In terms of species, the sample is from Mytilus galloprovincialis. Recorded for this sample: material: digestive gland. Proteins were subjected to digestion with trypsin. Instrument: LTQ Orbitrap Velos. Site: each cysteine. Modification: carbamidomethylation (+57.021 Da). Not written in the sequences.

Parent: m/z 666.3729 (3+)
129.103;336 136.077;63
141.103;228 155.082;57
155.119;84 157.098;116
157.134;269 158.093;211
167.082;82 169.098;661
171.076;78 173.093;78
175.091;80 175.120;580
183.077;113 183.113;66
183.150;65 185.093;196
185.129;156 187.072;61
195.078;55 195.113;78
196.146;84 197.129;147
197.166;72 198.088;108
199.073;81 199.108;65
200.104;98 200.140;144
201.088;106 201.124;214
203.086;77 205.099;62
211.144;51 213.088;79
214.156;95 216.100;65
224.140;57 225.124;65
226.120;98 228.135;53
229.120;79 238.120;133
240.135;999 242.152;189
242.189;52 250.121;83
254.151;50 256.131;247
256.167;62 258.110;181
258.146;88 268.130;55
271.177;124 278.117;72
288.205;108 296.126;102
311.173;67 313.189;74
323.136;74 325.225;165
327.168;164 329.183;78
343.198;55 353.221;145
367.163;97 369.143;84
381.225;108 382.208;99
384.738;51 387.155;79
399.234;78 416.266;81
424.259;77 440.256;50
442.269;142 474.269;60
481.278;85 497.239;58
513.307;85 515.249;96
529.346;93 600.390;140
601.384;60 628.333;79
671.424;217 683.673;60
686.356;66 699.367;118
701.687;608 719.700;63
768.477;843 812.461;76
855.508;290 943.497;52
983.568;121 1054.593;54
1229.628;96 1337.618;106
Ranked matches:
1. ALKEAADIMAQSPAAIQLR	0.99
Formula: C86H149N25O27S
Theoretical neutral mass: 1996.0775 Da
Precursor error: +9.7 ppm
Bond coverage: 15 of 18
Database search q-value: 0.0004
Order not fixed by the main ion series: A1-L2, K3-E4, A6-D7
Labelled peaks: 240.14 = int PAA | 768.48 = y7 | 175.12 = y1 | 855.51 = y8 | 157.13 = a2 | 256.13 = int SPA | 671.42 = y6 | 158.09 = y1-NH3 | 258.11 = int AAD | 327.17 = int SPAA | 185.13 = b2 | 353.22 = int PAAI | 442.27 = b4 | 600.39 = y5 | 238.12 = int SPA-H2O | 271.18 = y2-NH3 | 983.57 = y9 | 699.37 = b7 | 288.21 = y2 | 1229.63 = b12 | 529.35 = y4 | 481.28 = int PAAIQ | 513.31 = b5 | 416.27 = y3 | 387.16 = int EAAD | 329.18 = int KEA | 399.23 = y3-NH3 | 424.26 = b4-H2O | 812.46 = b8 | 313.19 = int AIQ | 311.17 = int KEA-H2O | 256.17 = int AAI | 943.50 = b9 | 384.74 = y7 2+